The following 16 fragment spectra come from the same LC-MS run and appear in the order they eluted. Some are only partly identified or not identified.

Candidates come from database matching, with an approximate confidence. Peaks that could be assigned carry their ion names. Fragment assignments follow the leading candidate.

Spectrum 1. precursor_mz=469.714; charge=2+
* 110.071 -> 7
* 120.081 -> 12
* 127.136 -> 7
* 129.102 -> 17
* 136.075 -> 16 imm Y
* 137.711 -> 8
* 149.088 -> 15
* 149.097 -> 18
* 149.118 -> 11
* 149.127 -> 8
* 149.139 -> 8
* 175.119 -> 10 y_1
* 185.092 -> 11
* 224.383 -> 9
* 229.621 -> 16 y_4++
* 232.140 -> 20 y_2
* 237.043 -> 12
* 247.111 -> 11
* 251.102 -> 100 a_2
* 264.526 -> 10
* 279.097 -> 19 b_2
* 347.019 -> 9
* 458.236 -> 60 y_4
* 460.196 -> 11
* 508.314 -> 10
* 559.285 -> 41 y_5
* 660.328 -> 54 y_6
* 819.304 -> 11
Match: DYTTPEGR (confidence 0.99)
Cleavages seen: 5 of 7
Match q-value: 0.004
Measured neutral mass: 937.413 Da

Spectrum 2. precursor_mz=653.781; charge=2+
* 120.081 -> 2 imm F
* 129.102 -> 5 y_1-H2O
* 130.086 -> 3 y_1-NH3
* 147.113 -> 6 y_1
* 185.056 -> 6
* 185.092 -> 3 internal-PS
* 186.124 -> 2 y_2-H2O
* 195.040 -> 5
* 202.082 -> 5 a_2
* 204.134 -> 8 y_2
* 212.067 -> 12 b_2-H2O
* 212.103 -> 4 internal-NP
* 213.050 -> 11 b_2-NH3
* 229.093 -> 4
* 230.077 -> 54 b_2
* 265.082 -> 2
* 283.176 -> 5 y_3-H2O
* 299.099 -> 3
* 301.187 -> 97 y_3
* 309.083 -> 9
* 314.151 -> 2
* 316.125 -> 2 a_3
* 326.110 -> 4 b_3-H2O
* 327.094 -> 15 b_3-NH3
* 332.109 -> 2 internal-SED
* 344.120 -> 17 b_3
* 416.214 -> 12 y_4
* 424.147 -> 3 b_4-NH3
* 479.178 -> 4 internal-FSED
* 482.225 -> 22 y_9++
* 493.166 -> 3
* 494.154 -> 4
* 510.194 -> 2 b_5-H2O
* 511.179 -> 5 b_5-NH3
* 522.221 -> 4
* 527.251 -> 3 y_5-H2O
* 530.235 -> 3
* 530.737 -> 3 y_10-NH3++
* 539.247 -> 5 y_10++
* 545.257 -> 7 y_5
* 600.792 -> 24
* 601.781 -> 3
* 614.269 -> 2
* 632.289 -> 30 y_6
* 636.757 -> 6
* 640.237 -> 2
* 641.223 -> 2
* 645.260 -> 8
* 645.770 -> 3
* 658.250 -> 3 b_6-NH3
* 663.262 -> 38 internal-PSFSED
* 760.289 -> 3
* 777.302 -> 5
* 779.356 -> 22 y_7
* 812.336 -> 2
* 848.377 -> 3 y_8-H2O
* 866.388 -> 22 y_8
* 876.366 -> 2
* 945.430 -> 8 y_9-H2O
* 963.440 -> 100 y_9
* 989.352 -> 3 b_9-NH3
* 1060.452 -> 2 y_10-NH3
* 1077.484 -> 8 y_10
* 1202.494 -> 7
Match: NN[Deamidated]NPSFSEDPGK (confidence 0.75) / N[Deamidated]NNPSFSEDPGK (confidence 0.20)
Measured neutral mass: 1305.547 Da

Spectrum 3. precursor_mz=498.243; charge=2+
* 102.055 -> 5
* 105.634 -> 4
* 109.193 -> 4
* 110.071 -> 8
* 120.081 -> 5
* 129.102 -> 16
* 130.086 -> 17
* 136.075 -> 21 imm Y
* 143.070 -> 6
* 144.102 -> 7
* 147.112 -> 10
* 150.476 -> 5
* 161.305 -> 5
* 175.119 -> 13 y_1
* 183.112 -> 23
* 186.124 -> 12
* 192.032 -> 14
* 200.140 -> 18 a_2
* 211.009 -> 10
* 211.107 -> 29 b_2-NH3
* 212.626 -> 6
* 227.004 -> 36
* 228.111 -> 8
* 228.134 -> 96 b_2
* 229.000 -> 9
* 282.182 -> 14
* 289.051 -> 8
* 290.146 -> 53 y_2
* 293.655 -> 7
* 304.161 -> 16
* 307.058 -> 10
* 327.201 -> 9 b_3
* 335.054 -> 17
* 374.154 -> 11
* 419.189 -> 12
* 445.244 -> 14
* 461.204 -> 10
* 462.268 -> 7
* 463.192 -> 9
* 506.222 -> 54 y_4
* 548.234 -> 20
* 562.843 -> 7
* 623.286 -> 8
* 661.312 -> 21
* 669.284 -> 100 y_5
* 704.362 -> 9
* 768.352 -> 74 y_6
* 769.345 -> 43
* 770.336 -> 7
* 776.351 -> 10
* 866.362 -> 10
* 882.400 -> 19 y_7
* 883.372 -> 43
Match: LNVYTDS[Formyl]R (confidence 0.90)
Cleavages seen: 6 of 7
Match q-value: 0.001
Measured neutral mass: 994.471 Da

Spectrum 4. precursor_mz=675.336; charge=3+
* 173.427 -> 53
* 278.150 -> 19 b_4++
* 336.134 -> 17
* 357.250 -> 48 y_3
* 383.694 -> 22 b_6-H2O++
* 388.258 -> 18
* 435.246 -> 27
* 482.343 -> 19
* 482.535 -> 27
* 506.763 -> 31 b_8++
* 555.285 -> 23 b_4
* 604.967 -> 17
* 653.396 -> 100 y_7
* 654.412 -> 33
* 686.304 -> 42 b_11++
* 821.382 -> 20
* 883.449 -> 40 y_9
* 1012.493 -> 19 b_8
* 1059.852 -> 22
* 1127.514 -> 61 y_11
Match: RK[Carboxymethyl]PDQTLDEDDPGAAPLK (confidence 0.35) / anything else (confidence 0.65)
Measured neutral mass: 2022.986 Da

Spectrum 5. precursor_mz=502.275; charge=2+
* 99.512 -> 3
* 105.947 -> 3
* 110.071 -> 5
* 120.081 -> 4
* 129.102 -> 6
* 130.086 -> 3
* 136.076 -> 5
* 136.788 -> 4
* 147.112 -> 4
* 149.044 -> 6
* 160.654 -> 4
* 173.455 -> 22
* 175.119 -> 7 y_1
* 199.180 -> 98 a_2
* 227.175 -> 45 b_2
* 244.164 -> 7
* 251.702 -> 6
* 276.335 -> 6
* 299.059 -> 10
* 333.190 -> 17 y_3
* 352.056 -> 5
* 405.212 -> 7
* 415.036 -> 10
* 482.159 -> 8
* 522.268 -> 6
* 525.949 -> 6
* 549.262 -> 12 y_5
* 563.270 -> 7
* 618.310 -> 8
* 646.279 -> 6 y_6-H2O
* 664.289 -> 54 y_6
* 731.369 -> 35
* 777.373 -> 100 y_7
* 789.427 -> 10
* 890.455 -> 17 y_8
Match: LLLS[Formyl]TDSAR (confidence 0.90)
Cleavages seen: 6 of 8
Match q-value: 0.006
From protein: Amino acid transporter heavy chain SLC3A2 (Slc3a2, P10852)
Measured neutral mass: 1002.535 Da

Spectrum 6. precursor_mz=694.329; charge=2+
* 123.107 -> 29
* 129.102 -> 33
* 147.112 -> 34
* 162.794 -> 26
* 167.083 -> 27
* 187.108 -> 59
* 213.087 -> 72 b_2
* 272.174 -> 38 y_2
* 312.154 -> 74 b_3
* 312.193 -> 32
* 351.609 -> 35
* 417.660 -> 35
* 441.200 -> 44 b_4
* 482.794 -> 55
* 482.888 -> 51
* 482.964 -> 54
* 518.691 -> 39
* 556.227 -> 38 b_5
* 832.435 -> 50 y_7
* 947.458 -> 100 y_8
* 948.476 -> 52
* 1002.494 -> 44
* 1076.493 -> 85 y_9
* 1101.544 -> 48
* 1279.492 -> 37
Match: [Formyl]-SPVEDVC[Carboxymethyl]TAKPR (confidence 0.35) / S[Formyl]PVEDVC[Carboxymethyl]TAKPR (confidence 0.05) / anything else (confidence 0.60)
Measured neutral mass: 1386.643 Da

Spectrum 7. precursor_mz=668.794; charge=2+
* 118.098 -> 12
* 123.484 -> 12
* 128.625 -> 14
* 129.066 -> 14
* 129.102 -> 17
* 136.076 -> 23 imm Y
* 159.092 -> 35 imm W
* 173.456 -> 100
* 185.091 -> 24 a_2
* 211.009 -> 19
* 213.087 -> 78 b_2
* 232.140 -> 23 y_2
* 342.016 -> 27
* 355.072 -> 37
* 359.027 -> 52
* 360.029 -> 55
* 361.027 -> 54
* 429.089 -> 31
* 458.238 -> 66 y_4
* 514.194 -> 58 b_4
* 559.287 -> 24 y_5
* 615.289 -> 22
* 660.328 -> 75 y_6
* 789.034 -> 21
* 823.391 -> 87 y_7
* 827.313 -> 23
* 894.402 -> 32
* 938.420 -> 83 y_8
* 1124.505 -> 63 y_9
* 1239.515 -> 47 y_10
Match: PDWDYTTPEGR (confidence 0.99)
Cleavages seen: 8 of 10
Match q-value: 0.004
Measured neutral mass: 1335.573 Da

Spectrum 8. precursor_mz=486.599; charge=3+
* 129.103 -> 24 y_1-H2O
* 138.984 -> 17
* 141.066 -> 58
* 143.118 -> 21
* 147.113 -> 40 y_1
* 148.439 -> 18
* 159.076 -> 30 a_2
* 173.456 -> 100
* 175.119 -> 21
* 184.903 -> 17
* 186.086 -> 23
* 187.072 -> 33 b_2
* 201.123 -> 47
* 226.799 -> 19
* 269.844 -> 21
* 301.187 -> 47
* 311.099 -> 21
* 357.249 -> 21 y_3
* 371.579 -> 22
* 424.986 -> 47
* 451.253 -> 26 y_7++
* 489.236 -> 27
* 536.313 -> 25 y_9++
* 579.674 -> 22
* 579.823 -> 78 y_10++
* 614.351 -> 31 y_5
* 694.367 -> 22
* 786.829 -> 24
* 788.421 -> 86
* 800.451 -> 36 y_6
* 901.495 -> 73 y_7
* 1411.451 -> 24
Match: ADLSGITK[Carboxymethyl]EQPLK (confidence 0.75) / anything else (confidence 0.25)
Measured neutral mass: 1456.775 Da

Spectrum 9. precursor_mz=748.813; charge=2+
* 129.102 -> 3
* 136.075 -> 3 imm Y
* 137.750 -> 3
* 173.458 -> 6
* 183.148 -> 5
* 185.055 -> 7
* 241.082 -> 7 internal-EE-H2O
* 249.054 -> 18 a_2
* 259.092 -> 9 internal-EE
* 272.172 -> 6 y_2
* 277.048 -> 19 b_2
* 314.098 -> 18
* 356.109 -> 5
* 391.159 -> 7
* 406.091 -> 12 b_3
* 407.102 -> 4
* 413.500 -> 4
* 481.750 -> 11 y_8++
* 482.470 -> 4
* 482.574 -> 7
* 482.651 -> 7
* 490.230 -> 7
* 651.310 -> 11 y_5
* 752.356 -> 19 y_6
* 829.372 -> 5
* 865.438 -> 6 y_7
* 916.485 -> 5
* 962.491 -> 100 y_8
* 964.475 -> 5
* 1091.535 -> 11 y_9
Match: DC[Carboxymethyl]EEPLTS[Formyl]YTPR (confidence 0.60) / DC[Carboxymethyl]EEPLTSYT[Formyl]PR (confidence 0.25) / anything else (confidence 0.15)
Measured neutral mass: 1495.611 Da

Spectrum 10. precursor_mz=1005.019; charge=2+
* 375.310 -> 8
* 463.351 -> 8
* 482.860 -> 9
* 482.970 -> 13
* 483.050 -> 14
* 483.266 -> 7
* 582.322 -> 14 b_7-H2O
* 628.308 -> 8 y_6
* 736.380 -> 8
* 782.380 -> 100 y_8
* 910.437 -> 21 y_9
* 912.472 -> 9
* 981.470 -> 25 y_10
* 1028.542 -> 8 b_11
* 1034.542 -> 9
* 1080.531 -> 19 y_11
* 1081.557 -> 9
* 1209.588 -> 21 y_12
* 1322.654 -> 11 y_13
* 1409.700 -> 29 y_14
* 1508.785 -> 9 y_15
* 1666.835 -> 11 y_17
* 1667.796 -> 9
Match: AASISAVSLEVAQPGPS[Formyl]SGPR (confidence 0.45) / AASISAVSLEVAQPGPSS[Formyl]GPR (confidence 0.45) / anything else (confidence 0.10)
From protein: Basement membrane-specific heparan sulfate proteoglycan core protein (Hspg2, E9PZ16)
Measured neutral mass: 2008.023 Da

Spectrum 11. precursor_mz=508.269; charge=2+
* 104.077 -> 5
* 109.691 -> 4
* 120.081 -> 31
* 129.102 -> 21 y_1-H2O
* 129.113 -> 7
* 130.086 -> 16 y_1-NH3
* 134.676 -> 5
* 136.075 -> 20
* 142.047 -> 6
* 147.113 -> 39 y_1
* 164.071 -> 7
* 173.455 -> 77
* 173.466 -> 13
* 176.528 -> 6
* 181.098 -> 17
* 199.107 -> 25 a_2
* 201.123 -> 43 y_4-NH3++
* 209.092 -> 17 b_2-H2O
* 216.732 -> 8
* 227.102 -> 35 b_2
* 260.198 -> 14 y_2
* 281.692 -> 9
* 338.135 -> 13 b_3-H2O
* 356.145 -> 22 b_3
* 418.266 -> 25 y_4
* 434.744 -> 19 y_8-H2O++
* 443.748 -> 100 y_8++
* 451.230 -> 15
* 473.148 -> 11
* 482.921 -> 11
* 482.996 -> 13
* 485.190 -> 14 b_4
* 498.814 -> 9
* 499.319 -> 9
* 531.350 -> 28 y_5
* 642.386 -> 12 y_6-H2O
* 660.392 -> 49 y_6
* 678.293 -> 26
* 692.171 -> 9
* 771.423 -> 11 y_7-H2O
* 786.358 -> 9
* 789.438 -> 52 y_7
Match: [Formyl]-TPEELSAIK (confidence 0.85) / T[Formyl]PEELSAIK (confidence 0.05)
Cleavages seen: 7 of 8
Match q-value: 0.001
From protein: Annexin A5 (Anxa5, P48036)
Measured neutral mass: 1014.523 Da

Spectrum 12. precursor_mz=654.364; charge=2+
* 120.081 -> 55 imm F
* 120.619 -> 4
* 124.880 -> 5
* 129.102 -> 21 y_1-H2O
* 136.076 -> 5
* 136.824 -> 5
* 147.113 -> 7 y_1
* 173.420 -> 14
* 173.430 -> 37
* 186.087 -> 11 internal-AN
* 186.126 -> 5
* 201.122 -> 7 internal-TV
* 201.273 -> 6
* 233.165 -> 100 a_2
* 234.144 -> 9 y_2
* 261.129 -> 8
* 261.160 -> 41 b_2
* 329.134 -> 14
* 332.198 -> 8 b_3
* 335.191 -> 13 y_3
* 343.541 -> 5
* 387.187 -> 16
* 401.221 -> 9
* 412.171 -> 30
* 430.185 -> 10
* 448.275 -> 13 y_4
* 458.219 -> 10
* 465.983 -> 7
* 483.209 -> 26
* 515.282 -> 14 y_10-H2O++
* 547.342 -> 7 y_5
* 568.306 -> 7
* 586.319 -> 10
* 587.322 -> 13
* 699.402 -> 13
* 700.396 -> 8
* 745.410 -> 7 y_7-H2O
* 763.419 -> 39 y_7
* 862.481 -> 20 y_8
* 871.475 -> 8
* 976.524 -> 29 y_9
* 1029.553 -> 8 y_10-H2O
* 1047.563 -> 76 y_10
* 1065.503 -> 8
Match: FLANVS[Formyl]TVLTSK (confidence 0.65) / FLANVST[Formyl]VLTSK (confidence 0.25)
From protein: Hemoglobin subunit alpha (HBA, P01966)
Measured neutral mass: 1306.713 Da

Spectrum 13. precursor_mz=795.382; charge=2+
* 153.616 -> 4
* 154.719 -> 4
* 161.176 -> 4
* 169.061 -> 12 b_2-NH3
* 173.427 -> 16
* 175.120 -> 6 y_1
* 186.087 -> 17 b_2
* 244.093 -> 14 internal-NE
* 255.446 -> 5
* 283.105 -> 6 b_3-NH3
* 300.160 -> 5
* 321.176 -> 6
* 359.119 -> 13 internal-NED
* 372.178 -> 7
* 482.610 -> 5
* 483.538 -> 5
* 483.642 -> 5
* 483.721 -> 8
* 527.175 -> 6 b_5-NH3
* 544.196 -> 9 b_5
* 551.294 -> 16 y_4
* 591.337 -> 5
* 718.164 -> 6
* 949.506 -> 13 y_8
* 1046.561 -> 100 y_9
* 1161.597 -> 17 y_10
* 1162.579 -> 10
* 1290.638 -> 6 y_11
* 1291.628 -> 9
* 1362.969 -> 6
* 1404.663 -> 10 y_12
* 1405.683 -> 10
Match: GQNEDPGS[Formyl]LLTQFR (confidence 0.85) / anything else (confidence 0.15)
Cleavages seen: 7 of 13
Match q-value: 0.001
From protein: Amino acid transporter heavy chain SLC3A2 (Slc3a2, P10852)
Measured neutral mass: 1588.749 Da

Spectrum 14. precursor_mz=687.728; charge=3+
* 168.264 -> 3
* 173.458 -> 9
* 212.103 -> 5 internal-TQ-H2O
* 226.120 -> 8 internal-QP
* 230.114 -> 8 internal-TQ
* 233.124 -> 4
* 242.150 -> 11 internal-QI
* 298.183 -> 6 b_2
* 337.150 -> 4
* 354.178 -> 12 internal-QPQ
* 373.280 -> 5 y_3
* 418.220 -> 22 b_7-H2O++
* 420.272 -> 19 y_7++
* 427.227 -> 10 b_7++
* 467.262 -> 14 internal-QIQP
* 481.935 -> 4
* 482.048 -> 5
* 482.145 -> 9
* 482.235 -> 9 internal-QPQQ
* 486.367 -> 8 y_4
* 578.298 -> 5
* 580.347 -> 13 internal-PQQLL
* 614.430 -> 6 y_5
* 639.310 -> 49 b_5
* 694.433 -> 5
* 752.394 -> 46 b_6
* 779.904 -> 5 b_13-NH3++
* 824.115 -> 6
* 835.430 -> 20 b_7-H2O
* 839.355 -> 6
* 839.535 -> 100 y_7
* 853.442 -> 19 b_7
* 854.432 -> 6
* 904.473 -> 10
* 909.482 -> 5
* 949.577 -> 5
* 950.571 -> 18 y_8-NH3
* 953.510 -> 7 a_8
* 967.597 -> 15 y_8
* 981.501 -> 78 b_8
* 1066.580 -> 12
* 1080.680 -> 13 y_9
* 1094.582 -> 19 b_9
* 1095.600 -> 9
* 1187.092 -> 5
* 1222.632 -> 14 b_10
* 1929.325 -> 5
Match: [Formyl]-LRPEDITQIQPQQLLLK (confidence 0.85) / anything else (confidence 0.15)
Cleavages seen: 10 of 16
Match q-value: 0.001
From protein: Integrin beta-1 (Itgb1, P09055)
Measured neutral mass: 2060.162 Da

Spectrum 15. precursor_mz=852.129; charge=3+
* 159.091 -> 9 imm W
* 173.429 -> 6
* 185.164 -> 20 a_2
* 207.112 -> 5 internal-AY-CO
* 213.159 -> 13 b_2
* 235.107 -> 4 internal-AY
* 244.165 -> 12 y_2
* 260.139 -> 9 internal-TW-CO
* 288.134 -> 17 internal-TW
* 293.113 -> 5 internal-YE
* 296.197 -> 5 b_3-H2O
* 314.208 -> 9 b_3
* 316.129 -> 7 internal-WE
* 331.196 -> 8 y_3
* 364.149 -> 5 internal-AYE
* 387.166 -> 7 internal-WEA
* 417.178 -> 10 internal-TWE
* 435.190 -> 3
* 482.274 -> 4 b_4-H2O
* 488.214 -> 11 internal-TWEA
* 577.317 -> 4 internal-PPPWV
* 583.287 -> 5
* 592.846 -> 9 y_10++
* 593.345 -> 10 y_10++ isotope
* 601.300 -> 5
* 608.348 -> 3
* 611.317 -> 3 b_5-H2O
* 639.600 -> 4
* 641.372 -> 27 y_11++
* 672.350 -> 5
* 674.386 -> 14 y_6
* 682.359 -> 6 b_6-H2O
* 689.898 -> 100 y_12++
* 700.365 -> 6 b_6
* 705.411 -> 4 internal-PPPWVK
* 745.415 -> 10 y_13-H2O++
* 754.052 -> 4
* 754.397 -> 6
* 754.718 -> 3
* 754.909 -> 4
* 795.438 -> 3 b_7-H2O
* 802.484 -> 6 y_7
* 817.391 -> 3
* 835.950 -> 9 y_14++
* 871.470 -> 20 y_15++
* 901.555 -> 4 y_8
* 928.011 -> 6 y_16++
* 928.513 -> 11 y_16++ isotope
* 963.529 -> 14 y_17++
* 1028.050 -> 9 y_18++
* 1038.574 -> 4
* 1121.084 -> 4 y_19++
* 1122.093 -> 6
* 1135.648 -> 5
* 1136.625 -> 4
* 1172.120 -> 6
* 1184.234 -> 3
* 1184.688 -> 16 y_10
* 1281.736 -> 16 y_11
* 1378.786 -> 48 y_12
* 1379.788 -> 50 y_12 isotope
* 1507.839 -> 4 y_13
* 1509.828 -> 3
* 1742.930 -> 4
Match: IVTWEAIAYEPPPWVKPFVSPK (confidence 0.99)
Cleavages seen: 16 of 21
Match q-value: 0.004
Measured neutral mass: 2553.365 Da

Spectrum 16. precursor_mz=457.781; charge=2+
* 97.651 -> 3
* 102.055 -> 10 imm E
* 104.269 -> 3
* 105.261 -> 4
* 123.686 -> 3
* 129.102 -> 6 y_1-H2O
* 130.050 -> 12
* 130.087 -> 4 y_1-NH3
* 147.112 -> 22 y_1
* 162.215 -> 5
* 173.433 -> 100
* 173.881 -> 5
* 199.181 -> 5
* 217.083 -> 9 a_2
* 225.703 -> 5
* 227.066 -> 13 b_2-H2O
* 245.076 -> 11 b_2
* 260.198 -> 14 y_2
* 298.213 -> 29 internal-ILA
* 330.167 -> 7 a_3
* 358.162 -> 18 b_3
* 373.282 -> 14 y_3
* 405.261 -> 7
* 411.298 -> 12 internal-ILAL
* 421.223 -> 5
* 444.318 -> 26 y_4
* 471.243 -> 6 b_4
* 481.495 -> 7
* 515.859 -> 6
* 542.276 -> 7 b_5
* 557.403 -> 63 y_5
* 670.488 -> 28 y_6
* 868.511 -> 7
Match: [Formyl]-SEILALLK (confidence 0.80) / S[Formyl]EILALLK (confidence 0.05)
Measured neutral mass: 913.547 Da

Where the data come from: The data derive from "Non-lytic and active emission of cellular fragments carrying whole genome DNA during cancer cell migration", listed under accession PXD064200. Sampled organism(s): Mus musculus. The peptides result from digestion with trypsin. The instrument was Orbitrap Fusion.